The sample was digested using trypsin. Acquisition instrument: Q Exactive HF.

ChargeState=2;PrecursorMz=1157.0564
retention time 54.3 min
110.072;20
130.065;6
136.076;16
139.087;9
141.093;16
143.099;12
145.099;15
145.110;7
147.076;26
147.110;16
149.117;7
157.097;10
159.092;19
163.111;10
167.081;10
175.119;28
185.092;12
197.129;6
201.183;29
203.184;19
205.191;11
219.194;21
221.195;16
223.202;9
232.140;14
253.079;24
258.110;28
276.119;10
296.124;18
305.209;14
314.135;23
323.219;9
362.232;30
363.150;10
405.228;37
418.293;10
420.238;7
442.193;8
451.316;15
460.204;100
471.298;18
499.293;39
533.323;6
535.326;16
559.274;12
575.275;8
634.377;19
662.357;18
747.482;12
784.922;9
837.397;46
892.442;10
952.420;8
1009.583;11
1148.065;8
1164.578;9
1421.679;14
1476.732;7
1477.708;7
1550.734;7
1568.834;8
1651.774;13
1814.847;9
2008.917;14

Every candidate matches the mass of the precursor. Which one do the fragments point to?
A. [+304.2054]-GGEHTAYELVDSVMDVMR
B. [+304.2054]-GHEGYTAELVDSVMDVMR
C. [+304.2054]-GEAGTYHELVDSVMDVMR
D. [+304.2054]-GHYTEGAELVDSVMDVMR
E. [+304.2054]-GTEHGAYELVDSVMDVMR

Final answer: D, [+304.2054]-GHYTEGAELVDSVMDVMR. A count of matched b and y ions gives 7 for A, 9 for B, 7 for C, 14 for D and 7 for E.

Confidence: confident, 99%
Marked peaks:
y7: 837.397
b2: 499.293
y3: 405.228
b1: 362.232
EGA internal: 258.110
y1: 175.119
imm. H: 110.072
b3: 662.357
a2: 471.298
imm. Y: 136.076
y13: 1421.679
y15: 1651.774
b5: 892.442
y10: 1164.578
y16: 1814.847
p-H2O^2+: 1148.065
y8: 952.420
b11: 1476.732
y14: 1550.734